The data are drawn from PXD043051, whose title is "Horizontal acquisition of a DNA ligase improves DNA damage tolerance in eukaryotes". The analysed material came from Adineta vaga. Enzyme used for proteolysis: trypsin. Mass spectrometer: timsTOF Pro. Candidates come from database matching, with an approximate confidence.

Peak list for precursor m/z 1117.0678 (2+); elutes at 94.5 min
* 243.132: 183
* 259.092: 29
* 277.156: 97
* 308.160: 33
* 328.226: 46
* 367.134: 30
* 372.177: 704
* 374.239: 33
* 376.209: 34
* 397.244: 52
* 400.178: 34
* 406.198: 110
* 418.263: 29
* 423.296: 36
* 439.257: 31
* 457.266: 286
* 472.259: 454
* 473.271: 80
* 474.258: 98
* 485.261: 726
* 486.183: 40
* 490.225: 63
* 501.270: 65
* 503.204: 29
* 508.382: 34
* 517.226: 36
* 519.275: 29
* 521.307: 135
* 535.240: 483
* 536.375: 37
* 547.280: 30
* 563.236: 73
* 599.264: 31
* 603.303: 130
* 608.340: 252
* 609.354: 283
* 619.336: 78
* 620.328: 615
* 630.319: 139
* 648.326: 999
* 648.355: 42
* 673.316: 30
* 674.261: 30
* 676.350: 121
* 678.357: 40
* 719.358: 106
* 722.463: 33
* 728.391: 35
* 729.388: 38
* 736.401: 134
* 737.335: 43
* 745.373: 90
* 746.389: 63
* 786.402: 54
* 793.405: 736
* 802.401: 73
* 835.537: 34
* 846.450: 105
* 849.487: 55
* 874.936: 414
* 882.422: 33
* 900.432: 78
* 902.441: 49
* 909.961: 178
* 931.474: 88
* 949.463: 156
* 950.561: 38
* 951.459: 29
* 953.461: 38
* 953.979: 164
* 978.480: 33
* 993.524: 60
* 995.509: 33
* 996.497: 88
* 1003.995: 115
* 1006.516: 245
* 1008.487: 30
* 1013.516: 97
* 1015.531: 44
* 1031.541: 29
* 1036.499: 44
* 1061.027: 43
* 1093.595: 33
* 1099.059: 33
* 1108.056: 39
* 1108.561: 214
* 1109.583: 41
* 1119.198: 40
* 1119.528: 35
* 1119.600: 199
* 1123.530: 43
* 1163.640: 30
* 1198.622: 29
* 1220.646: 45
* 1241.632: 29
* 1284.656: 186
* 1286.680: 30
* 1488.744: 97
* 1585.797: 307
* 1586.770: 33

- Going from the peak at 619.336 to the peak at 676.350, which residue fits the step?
  Between the peaks lies a gap of 57.014, matching glycine (G), for which the residue mass is 57.021.

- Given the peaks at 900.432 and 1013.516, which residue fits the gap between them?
  The match is leucine or isoleucine (L/I): gap 113.084, residue mass 113.084.

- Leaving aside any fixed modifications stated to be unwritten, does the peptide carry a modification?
  No, none.

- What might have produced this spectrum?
  1. IITSPTDGDIGAVFGLGFPPMK (confidence 90%)

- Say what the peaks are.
  472.259 → y4
619.336 → y5 +F
676.350 → y6 +G
846.450 → y8 +GL
993.524 → y9 +F
1163.640 → y11 +AV
1220.646 → y12 +G
909.961 → y18(2+)
953.461 → y19(2+) +S
1003.995 → y20(2+) +T
328.226 → b3 +IIT
728.391 → b7
900.432 → b9 +GD
1013.516 → b10 +I
1488.744 → y15-NH3
802.401 → y16-NH3(2+)
397.244 → b4-H2O
882.422 → b9-H2O
995.509 → b10-H2O
1108.056 → prec-H2O(2+)
1108.561 → prec-NH3(2+)

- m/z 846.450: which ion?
  m/z 846.450 is assigned as y8, that is, the last 8 residues (GLGFPPMK), charge 1+.

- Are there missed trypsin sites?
  No missed cleavages.